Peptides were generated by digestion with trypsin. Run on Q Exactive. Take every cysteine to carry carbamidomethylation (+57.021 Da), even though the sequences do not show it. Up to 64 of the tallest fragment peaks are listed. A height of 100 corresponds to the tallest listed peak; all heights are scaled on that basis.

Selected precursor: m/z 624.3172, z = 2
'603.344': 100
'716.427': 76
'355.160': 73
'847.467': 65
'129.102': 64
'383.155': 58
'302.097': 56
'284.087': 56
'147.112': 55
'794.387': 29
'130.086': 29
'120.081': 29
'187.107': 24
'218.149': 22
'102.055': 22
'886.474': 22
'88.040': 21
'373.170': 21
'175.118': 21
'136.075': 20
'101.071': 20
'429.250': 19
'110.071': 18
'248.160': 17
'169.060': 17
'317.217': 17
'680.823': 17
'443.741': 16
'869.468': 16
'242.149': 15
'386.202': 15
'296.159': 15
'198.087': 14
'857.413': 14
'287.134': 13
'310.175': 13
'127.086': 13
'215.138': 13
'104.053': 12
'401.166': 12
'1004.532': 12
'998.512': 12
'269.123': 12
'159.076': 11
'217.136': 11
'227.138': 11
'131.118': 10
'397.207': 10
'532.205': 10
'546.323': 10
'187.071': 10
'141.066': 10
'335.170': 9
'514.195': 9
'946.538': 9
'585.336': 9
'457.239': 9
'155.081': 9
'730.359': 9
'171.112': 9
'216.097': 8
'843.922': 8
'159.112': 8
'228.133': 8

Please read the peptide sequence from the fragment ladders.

Precursor m/z 624.3172, charge 2+, neutral mass 1246.620 Da.

The y series is read from the C-terminus and starts from water plus a proton (19.018):
y1 147.112: +128.094 = K
y2 218.149: +71.037 = A
y3 317.217: +99.068 = V
y5 546.323: +229.106 = a gap that may be Q + T (this step gives no order)
y6 603.344: +57.021 = G
y7 716.427: +113.083 = L/I
y8 847.467: +131.040 = M
y9 946.538: +99.071 = V
Final y -> MH+: 301.09 = a gap that may be D + W (this step gives no order)

b series, N-terminal residue first, counted from a proton (1.007):
b? 187.071: +186.064 = a gap that may be W, or A + D, or E + G (this step gives no order)
b? 302.097: +115.026 = D
b? 401.166: +99.069 = V
b? 532.205: +131.039 = M

That gives [186.064 Da]DVMLG[229.106 Da]VAK; these steps do not settle the rest. Mass does not tell L from I, so L stands for either.

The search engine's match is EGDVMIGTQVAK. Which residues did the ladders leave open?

- EG: calculated 186.064, observed 186.064
- TQ: calculated 229.106, observed 229.106
The whole peptide comes to 1246.623 Da, against 1246.620 measured.

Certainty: 99%
Ions assigned:
y6	603.344
y7	716.427
y8	847.467
y1-H2O	129.102
b4-H2O	383.155
b3	302.097
b3-H2O	284.087
y1	147.112
y1-NH3	130.086
y2	218.149
a1	102.055
immonium D	88.040
a4	373.170
immonium Q	101.071
b2-H2O	169.060
y3	317.217
GTQV internal	386.202
GTQ internal	287.134
immonium M	104.053
b4	401.166
GTQ-H2O internal	269.123
a2	159.076
b5	532.205
y5	546.323
b2	187.071
b5-H2O	514.195
y9	946.538
y6-H2O	585.336
IG internal	171.112
QV internal	228.133